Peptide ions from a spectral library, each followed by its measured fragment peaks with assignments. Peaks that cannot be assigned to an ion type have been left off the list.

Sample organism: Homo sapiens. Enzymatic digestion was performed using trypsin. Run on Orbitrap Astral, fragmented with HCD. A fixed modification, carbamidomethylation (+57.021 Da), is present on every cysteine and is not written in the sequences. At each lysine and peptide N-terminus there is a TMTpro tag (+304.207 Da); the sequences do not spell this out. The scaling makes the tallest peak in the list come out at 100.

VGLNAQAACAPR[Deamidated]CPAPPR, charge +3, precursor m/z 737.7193
1) m/z 688.429: 100 b4
2) m/z 461.303: 67 b2
3) m/z 369.223: 64 y3
4) m/z 951.480: 64 y8
5) m/z 759.469: 58 b5
6) m/z 574.394: 54 b3
7) m/z 537.309: 42 y5
8) m/z 352.197: 34 y3-NH3
9) m/z 934.450: 34 y8-NH3
10) m/z 887.522: 34 b6
11) m/z 404.285: 34 b1
12) m/z 415.172: 33 internal PR[Deamidated]C
13) m/z 175.118: 29 y1
14) m/z 272.174: 28 y2
15) m/z 467.730: 28 y8-NH3++
16) m/z 255.146: 19 y2-NH3
17) m/z 351.212: 18 y3-H2O
18) m/z 1236.566: 18 y11-NH3
19) m/z 1307.604: 17 y12-NH3
20) m/z 1005.504: 16 y9-NH3
21) m/z 1182.554: 16 y10
22) m/z 305.214: 15 whole tag
23) m/z 731.469: 15 a5
24) m/z 271.141: 15 internal AQA
Confidence: 0.90

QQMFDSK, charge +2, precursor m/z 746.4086
1) m/z 538.350: 100 y2
2) m/z 433.273: 100 b1
3) m/z 954.472: 72 b5
4) m/z 692.371: 48 b3
5) m/z 1059.544: 46 y6
6) m/z 561.331: 45 b2
7) m/z 931.486: 41 y5
8) m/z 305.215: 34 whole tag
9) m/z 800.447: 33 y4
10) m/z 653.375: 30 y3
11) m/z 451.320: 30 y1
12) m/z 839.439: 23 b4
13) m/z 1041.500: 20 b6
14) m/z 405.277: 19 a1
15) m/z 533.341: 16 a2
16) m/z 1042.516: 12 y6-NH3
17) m/z 664.379: 10 a3
18) m/z 520.344: 9 y2-H2O
19) m/z 1013.504: 8 a6
20) m/z 737.893: 8 prec-NH3++
21) m/z 636.353: 7 y3-NH3
Confidence: 0.99